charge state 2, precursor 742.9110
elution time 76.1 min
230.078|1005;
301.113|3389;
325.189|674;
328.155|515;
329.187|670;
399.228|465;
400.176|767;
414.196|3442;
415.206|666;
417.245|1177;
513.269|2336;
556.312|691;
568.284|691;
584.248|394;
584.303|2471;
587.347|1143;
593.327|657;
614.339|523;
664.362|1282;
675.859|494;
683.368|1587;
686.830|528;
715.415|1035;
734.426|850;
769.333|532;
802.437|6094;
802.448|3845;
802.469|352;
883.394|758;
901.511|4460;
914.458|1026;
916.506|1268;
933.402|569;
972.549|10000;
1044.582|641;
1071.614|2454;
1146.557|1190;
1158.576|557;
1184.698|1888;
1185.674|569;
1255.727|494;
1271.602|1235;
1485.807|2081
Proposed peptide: NDALVAVSQGLLER - firm, 99%
Mods: none
Bonds covered: 9 of 13
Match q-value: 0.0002
Precursor neutral mass: 1483.807 Da
Fragment ions:
- 417.25: y3
- 587.35: y5
- 715.42: y6
- 802.44: y7
- 901.51: y8
- 972.55: y9
- 1071.61: y10
- 1184.70: y11
- 1255.73: y12
- 230.08: b2
- 301.11: b3
- 414.20: b4
- 513.27: b5
- 584.30: b6
- 683.37: b7
- 399.23: y3-H2O
- 556.31: a6

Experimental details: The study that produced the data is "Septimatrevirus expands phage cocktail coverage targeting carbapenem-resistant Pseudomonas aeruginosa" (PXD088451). Protease: trypsin. MS instrument: timsTOF HT.